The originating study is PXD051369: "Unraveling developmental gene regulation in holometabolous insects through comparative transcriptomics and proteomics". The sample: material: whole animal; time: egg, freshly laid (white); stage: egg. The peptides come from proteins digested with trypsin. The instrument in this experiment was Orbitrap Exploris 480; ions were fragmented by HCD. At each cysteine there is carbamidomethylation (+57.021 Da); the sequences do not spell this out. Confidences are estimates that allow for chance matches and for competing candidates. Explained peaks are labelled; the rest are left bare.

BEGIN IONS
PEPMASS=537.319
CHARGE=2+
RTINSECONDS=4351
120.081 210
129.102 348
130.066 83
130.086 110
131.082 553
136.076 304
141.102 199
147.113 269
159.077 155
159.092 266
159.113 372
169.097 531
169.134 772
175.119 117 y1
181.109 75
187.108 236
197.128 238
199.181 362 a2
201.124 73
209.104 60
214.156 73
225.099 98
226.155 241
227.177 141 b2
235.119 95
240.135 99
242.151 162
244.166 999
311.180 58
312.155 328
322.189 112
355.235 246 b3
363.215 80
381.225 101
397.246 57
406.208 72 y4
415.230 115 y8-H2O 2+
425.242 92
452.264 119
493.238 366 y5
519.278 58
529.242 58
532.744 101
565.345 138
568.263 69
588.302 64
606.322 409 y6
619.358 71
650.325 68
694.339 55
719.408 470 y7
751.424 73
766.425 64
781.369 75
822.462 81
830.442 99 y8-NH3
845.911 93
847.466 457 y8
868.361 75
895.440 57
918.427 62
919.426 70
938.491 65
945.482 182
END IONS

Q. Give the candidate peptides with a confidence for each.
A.
- ILQLISSGSR	0.99

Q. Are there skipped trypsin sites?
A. There are none.

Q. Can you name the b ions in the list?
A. b2 and b3.

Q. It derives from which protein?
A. Mitochondrial aldehyde dehydrogenase (733015, Q1HPM7), residues 366 to 375.